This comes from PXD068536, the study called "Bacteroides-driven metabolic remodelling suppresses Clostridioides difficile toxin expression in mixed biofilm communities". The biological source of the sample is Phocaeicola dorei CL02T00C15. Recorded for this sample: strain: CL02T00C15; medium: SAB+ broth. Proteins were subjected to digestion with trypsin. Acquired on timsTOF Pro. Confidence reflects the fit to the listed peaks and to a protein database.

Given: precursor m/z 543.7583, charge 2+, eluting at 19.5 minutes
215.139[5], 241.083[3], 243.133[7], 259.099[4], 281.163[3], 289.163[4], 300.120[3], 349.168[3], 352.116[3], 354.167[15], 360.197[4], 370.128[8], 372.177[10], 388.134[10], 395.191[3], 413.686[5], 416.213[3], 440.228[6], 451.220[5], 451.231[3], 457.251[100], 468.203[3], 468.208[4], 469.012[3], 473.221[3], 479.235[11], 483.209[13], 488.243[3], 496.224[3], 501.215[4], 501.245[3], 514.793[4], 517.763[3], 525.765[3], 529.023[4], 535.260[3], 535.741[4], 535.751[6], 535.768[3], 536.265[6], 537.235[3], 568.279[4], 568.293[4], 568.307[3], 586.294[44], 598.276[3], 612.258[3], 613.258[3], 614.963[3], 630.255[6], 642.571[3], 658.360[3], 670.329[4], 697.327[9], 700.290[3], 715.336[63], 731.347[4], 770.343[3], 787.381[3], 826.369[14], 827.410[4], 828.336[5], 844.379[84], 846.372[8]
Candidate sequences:
- EIEEEPANR (0.99)
Modifications: none
Theoretical neutral mass: 1085.4989 Da
Matched intensity: 73%
Backbone bonds with an ion: 7 of 8
Neutral mass: 1085.502 Da
What each peak is:
y2 +NR: 289.163
y3 +A: 360.197
y4 +P: 457.251
y5 +E: 586.294
y6 +E: 715.336
y7 +E: 844.379
y8++ +I: 479.235
b2 +EI: 243.133
b3 +E: 372.177
b4 +E: 501.215
b5 +E: 630.255
y4-NH3: 440.228
y5-H2O: 568.279
y6-H2O: 697.327
y6-H2O++: 349.168
y7-H2O: 826.369
y7-H2O++: 413.686
b3-H2O: 354.167
b4-H2O: 483.209
a2: 215.139
a4: 473.221
internal-EEE: 388.134